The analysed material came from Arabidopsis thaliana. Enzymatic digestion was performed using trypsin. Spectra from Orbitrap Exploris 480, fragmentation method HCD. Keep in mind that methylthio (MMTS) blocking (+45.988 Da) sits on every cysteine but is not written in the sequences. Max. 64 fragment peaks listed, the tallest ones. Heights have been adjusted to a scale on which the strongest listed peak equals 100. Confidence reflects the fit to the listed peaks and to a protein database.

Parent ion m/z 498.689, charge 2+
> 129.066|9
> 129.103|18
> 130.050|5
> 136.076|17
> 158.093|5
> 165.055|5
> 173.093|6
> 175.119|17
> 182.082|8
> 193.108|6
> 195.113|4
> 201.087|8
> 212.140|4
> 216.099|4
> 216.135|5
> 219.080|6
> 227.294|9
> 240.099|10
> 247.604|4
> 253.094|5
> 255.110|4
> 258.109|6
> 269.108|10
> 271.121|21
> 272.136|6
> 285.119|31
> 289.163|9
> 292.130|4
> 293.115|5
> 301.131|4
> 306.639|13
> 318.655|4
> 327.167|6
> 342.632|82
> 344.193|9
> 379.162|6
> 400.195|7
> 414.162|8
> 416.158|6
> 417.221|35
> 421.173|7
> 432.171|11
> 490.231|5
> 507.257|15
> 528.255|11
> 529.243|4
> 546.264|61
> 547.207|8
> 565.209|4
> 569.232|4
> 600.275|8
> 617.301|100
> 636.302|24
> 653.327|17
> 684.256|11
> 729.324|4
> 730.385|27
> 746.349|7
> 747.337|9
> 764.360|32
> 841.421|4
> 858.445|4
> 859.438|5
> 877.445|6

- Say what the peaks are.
  182.082 y1 +Y, 565.209 y4 +HDM, 269.108 b2 +HM, 432.171 b3 +Y, 569.232 b4 +H, 285.119 b4^2, 684.256 b5 +D, 342.632 b5^2, 414.162 b3-H2O, 416.158 int. YHD, 136.076 Imm-Y

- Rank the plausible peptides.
  - HMYHDMY - highly likely, 85%